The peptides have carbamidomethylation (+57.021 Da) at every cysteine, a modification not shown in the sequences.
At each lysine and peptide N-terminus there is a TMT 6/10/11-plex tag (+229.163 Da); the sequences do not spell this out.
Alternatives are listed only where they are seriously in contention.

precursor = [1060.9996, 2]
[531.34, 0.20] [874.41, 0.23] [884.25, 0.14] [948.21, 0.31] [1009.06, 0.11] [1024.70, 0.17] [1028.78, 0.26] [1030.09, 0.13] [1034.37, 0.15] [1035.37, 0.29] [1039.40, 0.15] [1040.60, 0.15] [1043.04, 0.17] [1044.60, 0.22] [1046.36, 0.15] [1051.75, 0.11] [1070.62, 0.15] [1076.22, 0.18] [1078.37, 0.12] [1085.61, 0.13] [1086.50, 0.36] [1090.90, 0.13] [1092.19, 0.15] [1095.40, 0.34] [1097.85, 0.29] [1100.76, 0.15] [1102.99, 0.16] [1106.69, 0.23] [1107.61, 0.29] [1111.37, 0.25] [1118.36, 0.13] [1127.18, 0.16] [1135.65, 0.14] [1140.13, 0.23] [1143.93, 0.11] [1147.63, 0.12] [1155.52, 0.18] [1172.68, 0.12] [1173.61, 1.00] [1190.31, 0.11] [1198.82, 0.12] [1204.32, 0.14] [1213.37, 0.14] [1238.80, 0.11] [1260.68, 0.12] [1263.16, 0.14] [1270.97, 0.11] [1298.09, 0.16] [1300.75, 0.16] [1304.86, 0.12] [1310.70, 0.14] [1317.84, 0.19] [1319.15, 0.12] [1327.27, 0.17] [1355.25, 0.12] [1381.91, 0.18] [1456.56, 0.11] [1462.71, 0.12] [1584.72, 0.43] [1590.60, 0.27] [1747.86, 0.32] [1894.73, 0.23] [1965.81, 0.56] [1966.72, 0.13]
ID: SVDFGSTYSPWQYFAH
Reliability: confident, 99%
Not ruled out: n/a
Formula: C98[13C]4H134N21[15N]O28 | Matched intensity: 36% | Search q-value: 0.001 | Protein match: Laminin subunit alpha-3 (LAMA3, Q16787) | Protein's organism: Homo sapiens | Specificity: one end was not made by the enzyme | Stretches of unproven order: S1-D3, F4-Y8, P10-W11
Labelled peaks: {"1173.61": "b9", "1965.81": "b15", "1584.72": "b12", "1086.50": "b8", "1747.86": "b13", "948.21": "y7", "1035.37": "y8", "1590.60": "y13", "1894.73": "b14", "531.34": "b3", "1155.52": "b9-H2O", "1966.72": "b15 13C", "1051.75": "prec-H2O++", "1456.56": "b11"}

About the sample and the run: The sample under study is from Homo sapiens. Digestion protease: trypsin. Recorded with CID fragmentation (instrument: Orbitrap Fusion). Expect fragment mass errors of up to 0.5 m/z.